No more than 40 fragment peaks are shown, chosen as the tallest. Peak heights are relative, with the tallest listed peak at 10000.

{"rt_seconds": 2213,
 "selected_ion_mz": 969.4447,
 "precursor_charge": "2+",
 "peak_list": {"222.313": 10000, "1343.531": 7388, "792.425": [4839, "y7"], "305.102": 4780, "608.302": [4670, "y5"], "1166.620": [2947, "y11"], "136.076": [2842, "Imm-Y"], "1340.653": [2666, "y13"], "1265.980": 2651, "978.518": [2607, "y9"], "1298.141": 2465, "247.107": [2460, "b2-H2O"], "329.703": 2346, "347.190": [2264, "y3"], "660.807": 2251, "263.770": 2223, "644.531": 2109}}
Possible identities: {"YTEGM[+15.9949]SSSTSVAINFAEK": "good, 90%"}
Formula: C82H128N20O32S
Error: +1.3 ppm
Explained intensity: 41%
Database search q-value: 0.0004
Organism: Sordaria macrospora
Neutral mass: 1936.875 Da
Residues whose order the peaks leave open: Y1-M5, S8-T9, S10-V11, A12-I13, N14-F15, A16-K18

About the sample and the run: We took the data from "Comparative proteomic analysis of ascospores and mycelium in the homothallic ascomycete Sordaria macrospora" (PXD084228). Organism: Sordaria macrospora. The sample: genotype: wild type; medium: SWG medium. The proteins underwent trypsin digestion. Setup: Q Exactive HF, HCD.